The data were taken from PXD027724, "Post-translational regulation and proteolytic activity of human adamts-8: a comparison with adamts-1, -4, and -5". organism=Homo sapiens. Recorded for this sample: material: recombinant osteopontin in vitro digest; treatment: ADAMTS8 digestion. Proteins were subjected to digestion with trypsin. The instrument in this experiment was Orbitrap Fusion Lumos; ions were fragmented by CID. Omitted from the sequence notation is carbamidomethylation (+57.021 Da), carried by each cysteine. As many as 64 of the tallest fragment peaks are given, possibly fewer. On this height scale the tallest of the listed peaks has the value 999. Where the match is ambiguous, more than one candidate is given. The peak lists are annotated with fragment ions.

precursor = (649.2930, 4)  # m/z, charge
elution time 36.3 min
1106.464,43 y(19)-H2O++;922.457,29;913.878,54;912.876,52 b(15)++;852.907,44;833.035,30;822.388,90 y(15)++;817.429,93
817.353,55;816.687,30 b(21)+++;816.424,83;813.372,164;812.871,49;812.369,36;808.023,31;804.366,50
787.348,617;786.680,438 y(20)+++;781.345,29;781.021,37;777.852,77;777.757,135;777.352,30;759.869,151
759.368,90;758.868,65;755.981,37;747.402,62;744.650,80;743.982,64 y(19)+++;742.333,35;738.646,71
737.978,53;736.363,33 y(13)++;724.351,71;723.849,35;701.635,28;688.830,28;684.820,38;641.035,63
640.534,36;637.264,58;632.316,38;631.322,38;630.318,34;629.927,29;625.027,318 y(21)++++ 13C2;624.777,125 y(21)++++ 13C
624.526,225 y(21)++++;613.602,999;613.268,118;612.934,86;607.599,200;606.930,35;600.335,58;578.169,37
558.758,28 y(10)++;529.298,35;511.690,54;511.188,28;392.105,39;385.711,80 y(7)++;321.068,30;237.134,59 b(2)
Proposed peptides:
* VHKECCHGDLLECADDRAD[Dehydrated]LAK	0.20
* VHKECCHGDLLECADD[Dehydrated]RADLAK	0.20
These differ only in where the modification sits.